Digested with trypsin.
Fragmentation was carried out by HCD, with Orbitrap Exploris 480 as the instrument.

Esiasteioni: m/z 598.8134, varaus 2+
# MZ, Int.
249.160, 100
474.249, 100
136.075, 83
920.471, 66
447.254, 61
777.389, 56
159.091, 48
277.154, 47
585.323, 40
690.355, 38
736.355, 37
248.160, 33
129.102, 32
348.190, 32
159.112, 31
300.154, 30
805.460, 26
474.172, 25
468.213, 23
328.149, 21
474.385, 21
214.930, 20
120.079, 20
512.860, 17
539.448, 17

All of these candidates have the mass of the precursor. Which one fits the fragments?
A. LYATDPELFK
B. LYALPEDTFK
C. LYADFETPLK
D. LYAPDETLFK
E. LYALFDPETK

LYALFDPETK, labeled E. The matched b and y ions number 3 for A, 4 for B, 3 for C, 3 for D and 6 for E.

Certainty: high, 99%
Marked peaks: Imm-F 120.079, y1-H2O 129.102, Imm-Y 136.075, y2 248.160, a2 249.160, b2 277.154, internal-PET 328.149, b3 348.190, y4 474.249, y6 736.355, y8 920.471